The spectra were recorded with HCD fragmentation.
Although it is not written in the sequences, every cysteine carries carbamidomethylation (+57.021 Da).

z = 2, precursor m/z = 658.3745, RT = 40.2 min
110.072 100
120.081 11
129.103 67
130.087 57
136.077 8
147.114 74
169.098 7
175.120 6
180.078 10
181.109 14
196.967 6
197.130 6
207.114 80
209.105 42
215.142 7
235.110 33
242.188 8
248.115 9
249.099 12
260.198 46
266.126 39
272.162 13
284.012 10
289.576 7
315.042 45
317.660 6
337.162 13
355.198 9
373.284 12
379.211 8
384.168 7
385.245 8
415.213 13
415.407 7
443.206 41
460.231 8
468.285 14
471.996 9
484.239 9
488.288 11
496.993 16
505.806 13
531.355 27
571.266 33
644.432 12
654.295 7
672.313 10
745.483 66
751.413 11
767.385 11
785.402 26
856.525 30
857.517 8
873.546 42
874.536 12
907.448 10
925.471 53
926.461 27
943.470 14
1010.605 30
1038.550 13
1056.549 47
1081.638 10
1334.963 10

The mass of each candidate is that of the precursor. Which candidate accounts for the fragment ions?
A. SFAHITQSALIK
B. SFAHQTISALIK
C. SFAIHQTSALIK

The answer is SFAHQTISALIK, option B. Matched b and y fragment ions: 13 for A, 17 for B and 11 for C.

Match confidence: 99%
Fragment annotation: {"110.072": "immonium H", "120.081": "immonium F", "129.103": "y1-18", "130.087": "y1-17", "147.114": "y1", "181.109": "int. AH-28", "197.130": "int. TI-18", "207.114": "a2", "209.105": "int. AH", "215.142": "int. TI", "235.110": "b2", "242.188": "y2-18", "260.198": "y2", "266.126": "int. HQ", "272.162": "int. ISA", "337.162": "int. AHQ", "373.284": "y3", "385.245": "int. ISAL", "415.213": "a4", "443.206": "b4", "505.806": "y9^2+", "531.355": "y5", "571.266": "b5", "644.432": "y6", "672.313": "b6", "745.483": "y7", "767.385": "b7-18", "785.402": "b7", "856.525": "y8-17", "873.546": "y8", "943.470": "b9", "1010.605": "y9", "1038.550": "b10-18", "1056.549": "b10", "1081.638": "y10"}